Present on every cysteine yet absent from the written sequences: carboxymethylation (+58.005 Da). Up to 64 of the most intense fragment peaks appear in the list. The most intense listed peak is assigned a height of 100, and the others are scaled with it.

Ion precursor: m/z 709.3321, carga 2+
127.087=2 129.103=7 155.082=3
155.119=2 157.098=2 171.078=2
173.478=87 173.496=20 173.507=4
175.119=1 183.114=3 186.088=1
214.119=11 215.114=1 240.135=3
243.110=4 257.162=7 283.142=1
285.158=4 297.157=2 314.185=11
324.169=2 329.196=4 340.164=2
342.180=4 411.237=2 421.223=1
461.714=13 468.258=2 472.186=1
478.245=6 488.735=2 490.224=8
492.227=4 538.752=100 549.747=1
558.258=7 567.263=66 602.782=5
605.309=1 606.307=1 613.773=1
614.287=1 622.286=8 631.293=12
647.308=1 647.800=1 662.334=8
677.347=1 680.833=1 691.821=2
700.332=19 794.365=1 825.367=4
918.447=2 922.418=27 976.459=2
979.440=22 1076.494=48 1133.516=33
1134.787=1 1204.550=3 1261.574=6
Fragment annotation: y10++ at 538.752, y11++ at 567.263, y10+ at 1076.494, y11+ at 1133.516, y8+ at 922.418, y9+ at 979.440, parent-H2O++ at 700.332, y8++ at 461.714, y13++ at 631.293, a5+ at 314.185, b3+ at 214.119, y9++ at 490.224, y6+ at 662.334, a4+ at 257.162, a2+ at 129.103, y13+ at 1261.574, b7-H2O+ at 478.245, y12++ at 602.782, b4+ at 285.158, y4+ at 492.227, b5+ at 342.180, internal GP at 155.082, y12+ at 1204.550, b2+ at 157.098, internal GP-CO at 127.087, internal GP(+15.99) at 171.078, b5-H2O+ at 324.169, y1+ at 175.119, b6-H2O+ at 421.223, internal GAG at 186.088, internal GAGP at 283.142, internal PGP(+15.99)M(+15.99)G at 472.186, y5+ at 605.309, y14++ at 680.833
Suggested sequence: GVGAGPGP(+15.99)M(+15.99)GLM(+15.99)GP(+15.99)R - 0.75
Neutral mass: 1416.650 Da

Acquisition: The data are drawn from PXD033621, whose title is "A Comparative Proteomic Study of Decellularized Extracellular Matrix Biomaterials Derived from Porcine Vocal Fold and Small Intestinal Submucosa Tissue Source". The sample was taken from Sus scrofa. Recorded for this sample: material: small intestinal submucosa; treatment: decellularized (commercial). The sample was digested using trypsin. Acquisition was done on Orbitrap Fusion.